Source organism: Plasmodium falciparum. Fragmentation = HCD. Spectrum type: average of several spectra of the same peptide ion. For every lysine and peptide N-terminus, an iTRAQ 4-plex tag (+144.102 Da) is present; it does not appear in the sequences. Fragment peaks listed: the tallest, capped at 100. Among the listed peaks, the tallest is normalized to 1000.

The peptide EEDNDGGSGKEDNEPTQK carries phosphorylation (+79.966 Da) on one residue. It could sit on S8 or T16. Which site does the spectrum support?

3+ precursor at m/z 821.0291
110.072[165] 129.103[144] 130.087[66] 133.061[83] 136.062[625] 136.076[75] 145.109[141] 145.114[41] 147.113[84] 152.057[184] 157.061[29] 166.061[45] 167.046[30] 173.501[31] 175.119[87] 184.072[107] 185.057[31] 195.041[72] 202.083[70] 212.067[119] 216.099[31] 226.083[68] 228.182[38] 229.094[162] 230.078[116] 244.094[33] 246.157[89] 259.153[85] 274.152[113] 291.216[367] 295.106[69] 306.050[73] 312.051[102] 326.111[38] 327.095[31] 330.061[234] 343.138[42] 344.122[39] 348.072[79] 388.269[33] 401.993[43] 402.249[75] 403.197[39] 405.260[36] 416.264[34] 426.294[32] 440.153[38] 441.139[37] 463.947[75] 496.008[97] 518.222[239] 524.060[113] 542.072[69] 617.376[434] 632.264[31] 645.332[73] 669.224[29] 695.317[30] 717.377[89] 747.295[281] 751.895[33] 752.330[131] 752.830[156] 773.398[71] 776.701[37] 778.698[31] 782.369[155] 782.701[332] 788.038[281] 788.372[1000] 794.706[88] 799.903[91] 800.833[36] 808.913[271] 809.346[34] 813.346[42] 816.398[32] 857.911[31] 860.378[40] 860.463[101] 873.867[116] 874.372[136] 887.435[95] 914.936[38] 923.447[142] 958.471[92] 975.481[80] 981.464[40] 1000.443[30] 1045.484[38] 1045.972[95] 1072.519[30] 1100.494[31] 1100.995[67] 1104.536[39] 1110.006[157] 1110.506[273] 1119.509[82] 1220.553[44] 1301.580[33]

The answer is S8, corresponding to EEDNDGGS[+79.9663]GKEDNEPTQK. y4 at 617.376, y10^2 at 717.377 and y6 at 860.463 can be matched with the modification on S8, but not with it on T16.

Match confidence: 0.99
Assigned peaks: 788.37 is precursor-H3PO4^3; 617.38 is y4; 291.22 is y1; 747.30 is b5; 808.91 is y13-H3PO4^2; 518.22 is b3; 752.83 is b12-H3PO4^2 iso1; 923.45 is y15-H3PO4^2; 145.11 is cleaved tag; 874.37 is b14-H3PO4^2 iso1; 752.33 is b12-H3PO4^2; 873.87 is b14-H3PO4^2; 230.08 is internal-DGG; 274.15 is b1; 860.46 is y6; 958.47 is y7-NH3; 246.16 is a1; 717.38 is y10^2; 975.48 is y7; 402.25 is y2-NH3; 1104.54 is y8; 344.12 is internal-NDGG; 403.20 is b2; 1045.48 is y17-H3PO4^2; 809.35 is b13-H3PO4^2; 751.90 is y11-H3PO4^2; 632.26 is b4; 857.91 is y13^2